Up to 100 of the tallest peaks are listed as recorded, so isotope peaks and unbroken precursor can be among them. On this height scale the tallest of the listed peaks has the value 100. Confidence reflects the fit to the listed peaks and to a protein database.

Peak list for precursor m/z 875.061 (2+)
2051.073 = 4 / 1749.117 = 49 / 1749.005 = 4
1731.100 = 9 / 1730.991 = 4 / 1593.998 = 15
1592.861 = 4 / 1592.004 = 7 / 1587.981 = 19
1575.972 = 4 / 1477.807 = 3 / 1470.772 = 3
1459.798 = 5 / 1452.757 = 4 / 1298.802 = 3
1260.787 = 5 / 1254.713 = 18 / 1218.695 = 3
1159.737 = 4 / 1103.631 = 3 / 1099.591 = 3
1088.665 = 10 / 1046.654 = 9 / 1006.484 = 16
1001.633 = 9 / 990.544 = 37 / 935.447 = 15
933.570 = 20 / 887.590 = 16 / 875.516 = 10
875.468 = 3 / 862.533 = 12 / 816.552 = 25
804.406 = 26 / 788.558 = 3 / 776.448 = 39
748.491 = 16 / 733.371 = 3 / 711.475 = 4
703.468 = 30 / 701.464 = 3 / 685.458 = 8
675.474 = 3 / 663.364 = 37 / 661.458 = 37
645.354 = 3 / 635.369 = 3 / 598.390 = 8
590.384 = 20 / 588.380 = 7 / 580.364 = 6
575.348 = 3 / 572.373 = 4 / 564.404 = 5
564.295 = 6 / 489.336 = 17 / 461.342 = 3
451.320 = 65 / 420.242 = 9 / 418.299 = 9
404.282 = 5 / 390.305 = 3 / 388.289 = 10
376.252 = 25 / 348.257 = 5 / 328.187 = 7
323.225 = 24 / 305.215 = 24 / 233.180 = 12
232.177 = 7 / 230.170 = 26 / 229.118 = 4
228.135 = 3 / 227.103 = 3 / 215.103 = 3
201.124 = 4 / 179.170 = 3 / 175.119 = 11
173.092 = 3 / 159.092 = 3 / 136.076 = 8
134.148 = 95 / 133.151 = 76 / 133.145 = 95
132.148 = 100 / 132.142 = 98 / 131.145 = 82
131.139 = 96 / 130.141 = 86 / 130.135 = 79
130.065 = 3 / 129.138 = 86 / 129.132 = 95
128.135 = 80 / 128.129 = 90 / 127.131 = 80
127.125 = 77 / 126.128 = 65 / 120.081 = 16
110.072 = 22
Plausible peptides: {"(+304.21)-ALTLIANSPLK(+304.21)": "high, 99%"}
Elemental formula: C68[13C]14H143N15[15N]4O21; Theoretical neutral mass: 1748.1057 Da; Share of listed intensity explained: 77%; Cleavages seen: 10 of 10; Protein: Cullin-associated NEDD8-dissociated protein 1-like (LOC103051252, A0A9F5MQ10); Species: Python bivittatus; Measured neutral mass: 1748.107 Da
Peak labels:
451.320	y1 +K(+304.21)
564.404	y2 +L
661.458	y3 +P
748.491	y4 +S
862.533	y5 +N
933.570	y6 +A
1046.654	y7 +I
1159.737	y8 +L
1260.787	y9 +T
376.252	b1 +(+304.21)-A
489.336	b2 +L
590.384	b3 +T
703.468	b4 +L
816.552	b5 +I
887.590	b6 +A
1001.633	b7 +N
1088.665	b8 +S
1298.802	b10 +PL
572.373	b3-H2O
685.458	b4-H2O
348.257	a1
461.342	a2
675.474	a4
788.558	a5
1749.117	parent
305.215	whole tag
126.128	reporter ion
127.125	reporter ion
127.131	reporter ion
128.129	reporter ion
128.135	reporter ion
129.132	reporter ion
129.138	reporter ion
130.135	reporter ion
130.141	reporter ion
131.139	reporter ion
131.145	reporter ion
132.142	reporter ion
132.148	reporter ion
133.145	reporter ion
133.151	reporter ion
134.148	reporter ion

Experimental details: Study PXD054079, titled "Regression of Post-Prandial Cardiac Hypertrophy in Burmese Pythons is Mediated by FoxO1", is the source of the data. The sample material stems from Python bivittatus. Protease used: trypsin. Source instrument: Q Exactive HF-X. Fragments with a clear isotope pattern were recalculated as singly charged ions.